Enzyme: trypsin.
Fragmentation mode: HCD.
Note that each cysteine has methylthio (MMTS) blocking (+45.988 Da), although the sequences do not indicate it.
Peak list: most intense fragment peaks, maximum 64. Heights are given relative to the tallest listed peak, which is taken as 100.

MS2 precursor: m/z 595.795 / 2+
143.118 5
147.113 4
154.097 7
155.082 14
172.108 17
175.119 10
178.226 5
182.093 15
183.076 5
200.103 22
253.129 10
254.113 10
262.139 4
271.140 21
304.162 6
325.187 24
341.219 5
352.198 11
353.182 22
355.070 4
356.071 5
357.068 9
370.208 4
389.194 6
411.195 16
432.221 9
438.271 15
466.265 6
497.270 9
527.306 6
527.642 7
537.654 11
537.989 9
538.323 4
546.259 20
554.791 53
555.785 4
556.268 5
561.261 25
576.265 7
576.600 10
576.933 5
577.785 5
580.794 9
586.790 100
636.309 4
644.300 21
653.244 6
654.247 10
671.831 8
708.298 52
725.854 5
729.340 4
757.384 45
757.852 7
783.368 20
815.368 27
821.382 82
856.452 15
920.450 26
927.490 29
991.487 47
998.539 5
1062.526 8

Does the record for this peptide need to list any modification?
Yes, the peptide has oxidation on M6.

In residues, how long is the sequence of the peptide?
It contains 10 residues.

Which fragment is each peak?
ion	m/z
y(1)	175.119
y(2)	304.162
y(3)	432.221
y(4)	561.261
y(5)	708.298
y(6)	821.382
y(6)++	411.195
y(7)	920.450
y(8)	991.487
y(9)	1062.526
b(2)	200.103
b(3)	271.140
b(4)	370.208
y(5)-CH4SO	644.300
y(6)-CH4SO	757.384
y(7)-CH4SO	856.452
y(8)-CH4SO	927.490
b(2)-H2O	182.093
b(2)-NH3	183.076
b(3)-H2O	253.129
b(3)-NH3	254.113
b(4)-H2O	352.198
b(4)-NH3	353.182
b(5)-NH3	466.265
a(2)	172.108
precursor-H2O++	586.790

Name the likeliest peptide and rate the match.
QAAVLM[+15.9949]EQER, probability 0.99